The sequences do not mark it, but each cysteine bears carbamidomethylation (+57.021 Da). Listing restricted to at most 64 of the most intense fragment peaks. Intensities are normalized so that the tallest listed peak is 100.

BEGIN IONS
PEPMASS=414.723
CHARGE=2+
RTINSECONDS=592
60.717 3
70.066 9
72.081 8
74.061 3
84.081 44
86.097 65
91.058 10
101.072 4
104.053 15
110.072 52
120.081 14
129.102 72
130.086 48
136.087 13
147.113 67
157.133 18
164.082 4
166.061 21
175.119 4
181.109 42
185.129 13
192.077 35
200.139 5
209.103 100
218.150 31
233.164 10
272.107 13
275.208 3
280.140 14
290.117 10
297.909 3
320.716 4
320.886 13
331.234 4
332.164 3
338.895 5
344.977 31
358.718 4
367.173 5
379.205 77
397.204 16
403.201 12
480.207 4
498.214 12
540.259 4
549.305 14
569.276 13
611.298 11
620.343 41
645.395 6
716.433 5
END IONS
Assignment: AHASMLAK, probability 0.99
Theoretical neutral mass: 827.4324 Da | Share of listed intensity explained: 76% | Bonds covered: 7 of 7 | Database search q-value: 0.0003 | Residues the ladder does not order: none
Peak labels: 84.081 is imm K-NH3, 86.097 is imm L/I, 104.053 is imm M, 110.072 is imm H, 129.102 is y1-H2O, 130.086 is y1-NH3, 147.113 is y1, 157.133 is int LA-CO, 181.109 is a2, 185.129 is int LA, 200.139 is y2-H2O, 209.103 is b2, 218.150 is y2, 272.107 is int ASM-H2O, 280.140 is b3, 290.117 is int ASM, 331.234 is y3, 332.164 is int SML, 367.173 is b4, 379.205 is y7^2, 403.201 is int ASML, 480.207 is b5-H2O, 498.214 is b5, 549.305 is y5, 611.298 is b6, 620.343 is y6

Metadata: The digesting enzyme was trypsin. For these measurements the instrument was Q Exactive HF.